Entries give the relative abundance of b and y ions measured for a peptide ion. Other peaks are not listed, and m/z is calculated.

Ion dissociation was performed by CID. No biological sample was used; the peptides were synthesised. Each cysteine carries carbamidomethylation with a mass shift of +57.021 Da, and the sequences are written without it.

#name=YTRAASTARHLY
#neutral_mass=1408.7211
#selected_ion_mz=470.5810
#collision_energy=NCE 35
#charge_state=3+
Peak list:
x: 182.0812 abundance: 6 ion: y1+
x: 211.1133 abundance: 1 ion: b3++
x: 246.6319 abundance: 1 ion: b4++
x: 265.1183 abundance: 1 ion: b2+
x: 282.1505 abundance: 1 ion: b5++
x: 294.6663 abundance: 1 ion: y4++
x: 295.1652 abundance: 7 ion: y2+
x: 325.6665 abundance: 1 ion: b6++
x: 330.1848 abundance: 1 ion: y5++
x: 376.1903 abundance: 1 ion: b7++
x: 380.7086 abundance: 2 ion: y6++
x: 411.7089 abundance: 1 ion: b8++
x: 421.2194 abundance: 1 ion: b3+
x: 424.2247 abundance: 2 ion: y7++
x: 432.2242 abundance: 1 ion: y3+
x: 489.7594 abundance: 11 ion: b9++
x: 492.2565 abundance: 1 ion: b4+
x: 495.2618 abundance: 1 ion: y9++
x: 558.2889 abundance: 100 ion: b10++
x: 563.2936 abundance: 2 ion: b5+
x: 573.3123 abundance: 2 ion: y10++
x: 588.3253 abundance: 2 ion: y4+
x: 614.8309 abundance: 71 ion: b11++
x: 623.8362 abundance: 57 ion: y11++
x: 650.3256 abundance: 1 ion: b6+
x: 659.3624 abundance: 3 ion: y5+
x: 751.3734 abundance: 1 ion: b7+
x: 760.4100 abundance: 1 ion: y6+
x: 822.4105 abundance: 1 ion: b8+
x: 847.4421 abundance: 1 ion: y7+
x: 918.4792 abundance: 1 ion: y8+
x: 978.5115 abundance: 1 ion: b9+
x: 989.5163 abundance: 1 ion: y9+
x: 1115.5704 abundance: 1 ion: b10+

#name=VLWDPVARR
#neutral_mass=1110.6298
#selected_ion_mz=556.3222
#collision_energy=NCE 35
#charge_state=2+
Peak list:
x: 175.1190 abundance: 6 ion: y1+
x: 213.1598 abundance: 5 ion: b2+
x: 251.1664 abundance: 1 ion: y4++
x: 299.6928 abundance: 100 ion: y5++
x: 331.2201 abundance: 1 ion: y2+
x: 357.2063 abundance: 2 ion: y6++
x: 399.2391 abundance: 1 ion: b3+
x: 402.2572 abundance: 3 ion: y3+
x: 450.2459 abundance: 8 ion: y7++
x: 469.2664 abundance: 1 ion: b8++
x: 501.3256 abundance: 2 ion: y4+
x: 506.7880 abundance: 4 ion: y8++
x: 514.2660 abundance: 20 ion: b4+
x: 598.3784 abundance: 45 ion: y5+
x: 611.3188 abundance: 1 ion: b5+
x: 710.3872 abundance: 1 ion: b6+
x: 713.4053 abundance: 3 ion: y6+
x: 781.4243 abundance: 1 ion: b7+
x: 899.4846 abundance: 2 ion: y7+
x: 937.5254 abundance: 6 ion: b8+
x: 1012.5687 abundance: 1 ion: y8+

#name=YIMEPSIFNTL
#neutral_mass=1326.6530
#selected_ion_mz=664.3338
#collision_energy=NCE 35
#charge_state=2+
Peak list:
x: 233.1496 abundance: 7 ion: y2+
x: 277.1547 abundance: 16 ion: b2+
x: 347.1925 abundance: 9 ion: y3+
x: 408.1952 abundance: 14 ion: b3+
x: 494.2609 abundance: 52 ion: y4+
x: 537.2377 abundance: 91 ion: b4+
x: 607.3450 abundance: 55 ion: y5+
x: 634.2905 abundance: 14 ion: b5+
x: 694.3770 abundance: 5 ion: y6+
x: 721.3225 abundance: 9 ion: b6+
x: 791.4298 abundance: 100 ion: y7+
x: 834.4066 abundance: 72 ion: b7+
x: 920.4724 abundance: 33 ion: y8+
x: 981.4750 abundance: 53 ion: b8+
x: 1051.5128 abundance: 2 ion: y9+
x: 1095.5179 abundance: 10 ion: b9+
x: 1196.5657 abundance: 7 ion: b10+

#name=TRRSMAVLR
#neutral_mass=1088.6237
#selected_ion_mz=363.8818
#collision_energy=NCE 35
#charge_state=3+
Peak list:
x: 175.1190 abundance: 23 ion: y1+
x: 194.1394 abundance: 5 ion: y3++
x: 207.6322 abundance: 13 ion: b3++
x: 229.6579 abundance: 2 ion: y4++
x: 251.1482 abundance: 9 ion: b4++
x: 258.1561 abundance: 3 ion: b2+
x: 288.2030 abundance: 30 ion: y2+
x: 295.1782 abundance: 2 ion: y5++
x: 316.6685 abundance: 4 ion: b5++
x: 352.1870 abundance: 34 ion: b6++
x: 387.2714 abundance: 48 ion: y3+
x: 401.7213 abundance: 33 ion: b7++
x: 414.2572 abundance: 4 ion: b3+
x: 416.7447 abundance: 18 ion: y7++
x: 458.2633 abundance: 100 ion: b8++
x: 458.3085 abundance: 100 ion: y4+
x: 494.7953 abundance: 2 ion: y8++
x: 501.2892 abundance: 3 ion: b4+
x: 589.3490 abundance: 10 ion: y5+
x: 676.3810 abundance: 7 ion: y6+
x: 802.4352 abundance: 1 ion: b7+

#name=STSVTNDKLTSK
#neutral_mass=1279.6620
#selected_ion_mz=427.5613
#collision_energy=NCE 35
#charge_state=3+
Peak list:
x: 147.1128 abundance: 1 ion: y1+
x: 168.0999 abundance: 1 ion: y3++
x: 189.0870 abundance: 8 ion: b2+
x: 224.6419 abundance: 1 ion: y4++
x: 234.1448 abundance: 1 ion: y2+
x: 276.1190 abundance: 1 ion: b3+
x: 288.6894 abundance: 1 ion: y5++
x: 335.1925 abundance: 1 ion: y3+
x: 346.2029 abundance: 1 ion: y6++
x: 375.1874 abundance: 1 ion: b4+
x: 403.2243 abundance: 1 ion: y7++
x: 417.2036 abundance: 1 ion: b8++
x: 448.2766 abundance: 1 ion: y4+
x: 453.7482 abundance: 6 ion: y8++
x: 476.2351 abundance: 1 ion: b5+
x: 503.2824 abundance: 4 ion: y9++
x: 524.2695 abundance: 1 ion: b10++
x: 546.7984 abundance: 100 ion: y10++
x: 567.7855 abundance: 1 ion: b11++
x: 576.3715 abundance: 1 ion: y5+
x: 590.2780 abundance: 1 ion: b6+
x: 597.3223 abundance: 3 ion: y11++
x: 691.3985 abundance: 1 ion: y6+
x: 705.3050 abundance: 1 ion: b7+
x: 805.4414 abundance: 1 ion: y7+
x: 833.4000 abundance: 1 ion: b8+
x: 906.4891 abundance: 1 ion: y8+

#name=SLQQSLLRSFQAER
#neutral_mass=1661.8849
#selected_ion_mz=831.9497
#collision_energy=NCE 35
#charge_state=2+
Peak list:
x: 304.1616 abundance: 4 ion: y2+
x: 329.1819 abundance: 10 ion: b3+
x: 375.1987 abundance: 9 ion: y3+
x: 447.2330 abundance: 2 ion: y7++
x: 457.2405 abundance: 4 ion: b4+
x: 503.2572 abundance: 11 ion: y4+
x: 507.2906 abundance: 2 ion: b9++
x: 544.2725 abundance: 6 ion: b5+
x: 560.3171 abundance: 7 ion: y9++
x: 580.8248 abundance: 3 ion: b10++
x: 603.8331 abundance: 14 ion: y10++
x: 644.8541 abundance: 2 ion: b11++
x: 650.3256 abundance: 24 ion: y5+
x: 657.3566 abundance: 7 ion: b6+
x: 667.8624 abundance: 15 ion: y11++
x: 680.3726 abundance: 3 ion: b12++
x: 731.8917 abundance: 13 ion: y12++
x: 737.3577 abundance: 75 ion: y6+
x: 744.8939 abundance: 3 ion: b13++
x: 770.4407 abundance: 7 ion: b7+
x: 788.4337 abundance: 12 ion: y13++
x: 893.4588 abundance: 3 ion: y7+
x: 926.5418 abundance: 37 ion: b8+
x: 1006.5428 abundance: 3 ion: y8+
x: 1013.5738 abundance: 13 ion: b9+
x: 1119.6270 abundance: 2 ion: y9+
x: 1160.6422 abundance: 25 ion: b10+
x: 1206.6589 abundance: 2 ion: y10+
x: 1288.7008 abundance: 30 ion: b11+
x: 1334.7175 abundance: 1 ion: y11+
x: 1359.7379 abundance: 19 ion: b12+
x: 1462.7761 abundance: 1 ion: y12+
x: 1488.7805 abundance: 100 ion: b13+

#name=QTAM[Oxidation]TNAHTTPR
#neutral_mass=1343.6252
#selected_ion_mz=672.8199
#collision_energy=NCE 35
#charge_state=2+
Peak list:
x: 230.1135 abundance: 6 ion: b2+
x: 373.2194 abundance: 100 ion: y3+
x: 448.1860 abundance: 2 ion: b4+
x: 449.2305 abundance: 5 ion: y8++
x: 522.7482 abundance: 30 ion: y9++
x: 537.2377 abundance: 5 ion: b10++
x: 558.2667 abundance: 86 ion: y10++
x: 608.7906 abundance: 26 ion: y11++
x: 611.3260 abundance: 7 ion: y5+
x: 734.3138 abundance: 5 ion: b7+
x: 796.4060 abundance: 5 ion: y7+
x: 871.3727 abundance: 18 ion: b8+
x: 972.4203 abundance: 43 ion: b9+
x: 1044.4891 abundance: 9 ion: y9+
x: 1115.5262 abundance: 3 ion: y10+
x: 1170.5208 abundance: 9 ion: b11+
x: 1216.5739 abundance: 17 ion: y11+

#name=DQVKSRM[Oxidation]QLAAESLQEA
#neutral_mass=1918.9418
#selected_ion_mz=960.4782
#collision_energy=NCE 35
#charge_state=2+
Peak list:
x: 343.1612 abundance: 27 ion: b3+
x: 347.1561 abundance: 26 ion: y3+
x: 460.2402 abundance: 19 ion: y4+
x: 471.2562 abundance: 8 ion: b4+
x: 495.2453 abundance: 10 ion: b8++
x: 547.2722 abundance: 27 ion: y5+
x: 558.2882 abundance: 19 ion: b5+
x: 587.3058 abundance: 27 ion: b10++
x: 676.3148 abundance: 31 ion: y6+
x: 681.8377 abundance: 7 ion: y12++
x: 687.3457 abundance: 53 ion: b12++
x: 714.3893 abundance: 45 ion: b6+
x: 725.3538 abundance: 17 ion: y13++
x: 747.3519 abundance: 56 ion: y7+
x: 787.4037 abundance: 100 ion: b14++
x: 789.4012 abundance: 65 ion: y14++
x: 818.3890 abundance: 50 ion: y8+
x: 861.4247 abundance: 44 ion: b7+
x: 902.9647 abundance: 61 ion: y16++
x: 931.4731 abundance: 77 ion: y9+